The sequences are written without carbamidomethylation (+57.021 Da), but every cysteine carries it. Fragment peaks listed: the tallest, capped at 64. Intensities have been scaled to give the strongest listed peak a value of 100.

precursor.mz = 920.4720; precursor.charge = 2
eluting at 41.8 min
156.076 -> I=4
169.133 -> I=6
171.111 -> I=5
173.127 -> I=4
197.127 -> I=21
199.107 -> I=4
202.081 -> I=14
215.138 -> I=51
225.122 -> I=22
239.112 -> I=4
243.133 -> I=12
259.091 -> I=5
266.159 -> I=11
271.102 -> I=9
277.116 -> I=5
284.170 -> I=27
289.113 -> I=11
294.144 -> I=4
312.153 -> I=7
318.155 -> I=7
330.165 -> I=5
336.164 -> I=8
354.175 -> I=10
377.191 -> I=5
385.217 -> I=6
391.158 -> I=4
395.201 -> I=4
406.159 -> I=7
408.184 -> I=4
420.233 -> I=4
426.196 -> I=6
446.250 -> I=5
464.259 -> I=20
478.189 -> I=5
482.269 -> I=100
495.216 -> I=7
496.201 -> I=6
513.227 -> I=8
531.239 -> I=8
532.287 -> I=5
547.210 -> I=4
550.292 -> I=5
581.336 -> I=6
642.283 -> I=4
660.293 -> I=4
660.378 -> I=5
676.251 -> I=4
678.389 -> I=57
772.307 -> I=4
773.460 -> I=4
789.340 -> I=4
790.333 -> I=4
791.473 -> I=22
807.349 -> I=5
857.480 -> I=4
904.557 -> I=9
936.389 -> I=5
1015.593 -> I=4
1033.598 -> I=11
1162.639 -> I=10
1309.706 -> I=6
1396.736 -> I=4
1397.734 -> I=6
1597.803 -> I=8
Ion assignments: 284.17 (y2 +HK); 385.22 (y3 +T); 482.27 (y4 +P); 581.34 (y5 +V); 678.39 (y6 +P); 791.47 (y7 +L); 904.56 (y8 +I); 1033.60 (y9 +E); 1162.64 (y10 +E); 1309.71 (y11 +F); 1396.74 (y12 +S); 1597.80 (y14 +SN); 243.13 (b2 +[Acetyl]-TV); 330.17 (b3 +S); 531.24 (b5 +NS); 807.35 (b7 +FE); 936.39 (b8 +E); 266.16 (y2-H2O); 464.26 (y4-H2O); 660.38 (y6-H2O); 773.46 (y7-H2O); 1015.59 (y9-H2O); 225.12 (b2-H2O); 312.15 (b3-H2O); 426.20 (b4-H2O); 513.23 (b5-H2O); 660.29 (b6-H2O); 789.34 (b7-H2O); 215.14 (a2); 169.13 (int(PV-CO)); 171.11 (int(PT-CO)); 197.13 (int(PV)); 199.11 (int(PT)); 202.08 (int(SN)); 239.11 (int(TH)); 259.09 (int(EE)); 271.10 (int(SNS-H2O)); 277.12 (int(FE)); 289.11 (int(SNS)); 318.16 (int(PTH-H2O)); 336.16 (int(PTH)); 406.16 (int(FEE)); 478.19 (int(NSFE)); 532.29 (int(PVPTH)); 1397.73 (y12+i)
Call: [Acetyl]-TVSNSFEEILPVPTHK
Chance of being right: 90%
Modifications: acetylation on the N-terminus
Calculated mass: 1838.9414 Da
Error: -6.5 ppm
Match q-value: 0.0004
Protein match: Acetate kinase (ackA, A5FE24)

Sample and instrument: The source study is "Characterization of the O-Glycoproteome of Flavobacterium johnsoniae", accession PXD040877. The specimen is from Flavobacterium johnsoniae UW101. Conditions of this sample: strain: UW101; material: soluble fraction; extract: SDS-PAGE gel bands, trypsin digest. Proteolytic enzyme: trypsin. Which instrument? Orbitrap Fusion Lumos.